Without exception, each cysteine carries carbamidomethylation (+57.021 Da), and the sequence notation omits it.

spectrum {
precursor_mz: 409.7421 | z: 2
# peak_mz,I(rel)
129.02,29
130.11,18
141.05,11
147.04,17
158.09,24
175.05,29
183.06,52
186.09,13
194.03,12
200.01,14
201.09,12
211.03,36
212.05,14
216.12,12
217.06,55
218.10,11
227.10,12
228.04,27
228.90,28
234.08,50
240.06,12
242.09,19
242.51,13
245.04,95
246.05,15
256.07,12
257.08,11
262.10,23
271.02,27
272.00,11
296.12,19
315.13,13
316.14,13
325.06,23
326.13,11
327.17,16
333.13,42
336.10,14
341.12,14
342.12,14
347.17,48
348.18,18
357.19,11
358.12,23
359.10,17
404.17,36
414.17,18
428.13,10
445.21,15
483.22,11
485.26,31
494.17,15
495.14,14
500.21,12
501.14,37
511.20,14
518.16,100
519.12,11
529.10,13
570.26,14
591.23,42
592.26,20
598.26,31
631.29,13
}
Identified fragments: [(147.04, "y1 +K"), (234.08, "y2 +S"), (347.17, "y3 +L"), (494.17, "y4 +F"), (591.23, "y5 +P"), (228.04, "b2 +LN"), (325.06, "b3 +P"), (129.02, "y1-H2O"), (211.03, "b2-NH3"), (200.01, "a2"), (592.26, "y5 M+1")]
Plausible peptides:
- LNPFLSK (almost certain)
Modifications: none | Chemical formula: C39H63N9O10 | Calculated mass: 817.4698 Da | Error: -0.2 ppm | Explained intensity: 22% | Protein match: Uncharacterized protein (Tery_3158, Q10ZN8) | Residues whose order the peaks leave open: L1-N2

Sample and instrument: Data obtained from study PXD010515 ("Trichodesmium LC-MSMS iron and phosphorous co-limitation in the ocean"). Source species: Trichodesmium erythraeum IMS101. Sample details: strain: IMS101. Digested with trypsin. Spectra were acquired on Orbitrap Fusion. Fragment tolerance: 0.5 m/z.